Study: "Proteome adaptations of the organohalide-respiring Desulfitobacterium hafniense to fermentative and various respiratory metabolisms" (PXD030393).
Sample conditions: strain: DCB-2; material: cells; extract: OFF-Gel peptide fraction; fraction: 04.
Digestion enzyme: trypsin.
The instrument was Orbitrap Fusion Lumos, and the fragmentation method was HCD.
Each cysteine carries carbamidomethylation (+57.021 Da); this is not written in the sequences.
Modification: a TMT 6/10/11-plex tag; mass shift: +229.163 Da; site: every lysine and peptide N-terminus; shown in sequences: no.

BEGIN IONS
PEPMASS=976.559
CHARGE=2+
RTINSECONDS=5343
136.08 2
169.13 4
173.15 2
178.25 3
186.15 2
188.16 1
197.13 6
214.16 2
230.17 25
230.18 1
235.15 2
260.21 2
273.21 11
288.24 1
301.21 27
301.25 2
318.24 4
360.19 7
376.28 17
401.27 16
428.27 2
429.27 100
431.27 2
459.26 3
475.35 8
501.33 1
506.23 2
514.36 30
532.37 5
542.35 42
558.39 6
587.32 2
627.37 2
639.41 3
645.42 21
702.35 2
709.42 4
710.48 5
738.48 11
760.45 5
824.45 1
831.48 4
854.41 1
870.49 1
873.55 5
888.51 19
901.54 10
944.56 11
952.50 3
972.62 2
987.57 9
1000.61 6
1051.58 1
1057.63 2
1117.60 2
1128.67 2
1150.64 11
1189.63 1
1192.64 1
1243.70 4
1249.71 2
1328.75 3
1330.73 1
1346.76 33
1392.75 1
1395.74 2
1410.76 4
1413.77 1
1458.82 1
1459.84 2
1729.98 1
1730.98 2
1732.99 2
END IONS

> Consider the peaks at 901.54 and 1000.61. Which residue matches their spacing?
The spacing of 99.07 matches valine (V), whose residue mass is 99.07.

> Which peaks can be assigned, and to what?
| m/z | ion |
|---|---|
| 136.08 | Imm-Y |
| 169.13 | int PV-CO |
| 197.13 | int PV |
| 230.17 | intact tag |
| 273.21 | a1 |
| 301.21 | b1 |
| 360.19 | int PVY |
| 376.28 | y1 |
| 401.27 | a2 |
| 429.27 | b2 |
| 459.26 | int PVYV |
| 475.35 | y2 |
| 514.36 | a3 |
| 542.35 | b3 |
| 558.39 | y3-CH4SO |
| 587.32 | int PVYVGA |
| 639.41 | b4 |
| 645.42 | y4-CH4SO |
| 709.42 | y4 |
| 710.48 | a5 |
| 738.48 | b5 |
| 760.45 | y5-CH4SO |
| 824.45 | y5 |
| 831.48 | y6-CH4SO |
| 873.55 | a6 |
| 888.51 | y7-CH4SO |
| 901.54 | b6 |
| 944.56 | precursor-CH4SO^2+ |
| 952.50 | y7 |
| 972.62 | a7 |
| 987.57 | y8-CH4SO |
| 1000.61 | b7 |
| 1051.58 | y8 |
| 1057.63 | b8 |
| 1128.67 | b9 |
| 1150.64 | y9-CH4SO |
| 1243.70 | b10 |
| 1249.71 | y10-CH4SO |
| 1330.73 | b11 |
| 1346.76 | y11-CH4SO |
| 1392.75 | y11-H2O |
| 1410.76 | y11 |
| 1413.77 | b12-CH4SO |
| 1459.84 | y12-CH4SO |

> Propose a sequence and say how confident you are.
AQIPVYVGADSM[Oxidation]VK - 99%

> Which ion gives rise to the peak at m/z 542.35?
m/z 542.35 = b3; the first 3 residues (AQI), charge 1+.

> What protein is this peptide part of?
ABC transporter substrate-binding protein (Dhaf_4553, B8FWQ6), residues 244 to 257.